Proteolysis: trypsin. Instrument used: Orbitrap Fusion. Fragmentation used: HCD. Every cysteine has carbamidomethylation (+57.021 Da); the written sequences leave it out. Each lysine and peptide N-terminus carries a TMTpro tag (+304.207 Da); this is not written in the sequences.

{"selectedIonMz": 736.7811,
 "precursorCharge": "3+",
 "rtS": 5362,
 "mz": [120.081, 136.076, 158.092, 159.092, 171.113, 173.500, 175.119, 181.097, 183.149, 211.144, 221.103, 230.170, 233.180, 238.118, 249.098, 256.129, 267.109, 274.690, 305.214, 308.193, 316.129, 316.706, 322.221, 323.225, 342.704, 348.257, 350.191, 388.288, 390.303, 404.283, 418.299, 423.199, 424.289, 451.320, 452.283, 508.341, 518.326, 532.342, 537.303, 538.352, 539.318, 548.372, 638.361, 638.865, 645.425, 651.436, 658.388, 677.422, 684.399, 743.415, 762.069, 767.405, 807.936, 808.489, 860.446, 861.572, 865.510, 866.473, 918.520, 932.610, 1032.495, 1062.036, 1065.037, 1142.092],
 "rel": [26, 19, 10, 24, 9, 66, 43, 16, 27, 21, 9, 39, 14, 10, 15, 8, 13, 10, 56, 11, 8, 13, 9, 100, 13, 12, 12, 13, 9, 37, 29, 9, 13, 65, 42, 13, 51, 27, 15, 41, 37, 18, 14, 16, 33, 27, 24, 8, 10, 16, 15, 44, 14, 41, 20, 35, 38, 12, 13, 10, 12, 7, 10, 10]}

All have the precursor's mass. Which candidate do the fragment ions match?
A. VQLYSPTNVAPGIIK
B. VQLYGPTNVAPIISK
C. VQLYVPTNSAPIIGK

VQLYGPTNVAPIISK, option B. Ion types: b and y; matched: 5 for A, 10 for B and 6 for C.

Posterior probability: 99%
Assigned peaks: 451.32 y1, 538.35 y2, 651.44 y3, 861.57 y5, 932.61 y6, 404.28 b1, 532.34 b2, 645.43 b3, 808.49 b4, 865.51 b5, 238.12 internal GPT-H2O, 256.13 internal GPT, 136.08 imm Y, 305.21 whole tag